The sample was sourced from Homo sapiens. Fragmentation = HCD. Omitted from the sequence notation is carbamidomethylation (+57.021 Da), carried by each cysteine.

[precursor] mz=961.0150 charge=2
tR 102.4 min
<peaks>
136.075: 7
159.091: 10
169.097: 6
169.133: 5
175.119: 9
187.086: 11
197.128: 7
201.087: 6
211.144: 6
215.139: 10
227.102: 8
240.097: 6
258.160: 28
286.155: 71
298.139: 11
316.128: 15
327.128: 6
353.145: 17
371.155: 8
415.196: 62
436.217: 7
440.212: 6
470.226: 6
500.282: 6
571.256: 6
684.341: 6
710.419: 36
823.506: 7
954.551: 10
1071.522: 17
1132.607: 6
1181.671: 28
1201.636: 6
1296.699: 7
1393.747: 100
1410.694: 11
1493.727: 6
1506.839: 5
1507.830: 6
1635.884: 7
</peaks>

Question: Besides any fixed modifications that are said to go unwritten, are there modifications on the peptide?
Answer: No, none to report.

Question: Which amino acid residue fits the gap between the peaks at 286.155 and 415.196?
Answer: Subtraction gives 129.041, which matches the residue mass of glutamate (E) (129.043).

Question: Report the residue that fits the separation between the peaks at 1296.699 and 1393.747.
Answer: The gap comes to 97.048. The residue that fits is proline (P), residue mass 97.053.

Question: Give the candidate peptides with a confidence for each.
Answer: VWEIPDGGLMLPLREPV 0.99

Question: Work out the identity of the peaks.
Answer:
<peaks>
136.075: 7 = ?
159.091: 10 = Imm-W
169.097: 6 = ?
169.133: 5 = ?
175.119: 9 = ?
187.086: 11 = ?
197.128: 7 = y2-H2O
201.087: 6 = ?
211.144: 6 = int IP
215.139: 10 = y2
227.102: 8 = int EP
240.097: 6 = ?
258.160: 28 = a2
286.155: 71 = b2
298.139: 11 = ?
316.128: 15 = int WE
327.128: 6 = int PDGG
353.145: 17 = ?
371.155: 8 = ?
415.196: 62 = b3
436.217: 7 = ?
440.212: 6 = int PDGGL
470.226: 6 = ?
500.282: 6 = y4
571.256: 6 = int PDGGLM
684.341: 6 = ?
710.419: 36 = y6
823.506: 7 = y7
954.551: 10 = y8
1071.522: 17 = ?
1132.607: 6 = ?
1181.671: 28 = y11
1201.636: 6 = ?
1296.699: 7 = y12
1393.747: 100 = y13
1410.694: 11 = ?
1493.727: 6 = ?
1506.839: 5 = y14
1507.830: 6 = y14 iso1
1635.884: 7 = y15
</peaks>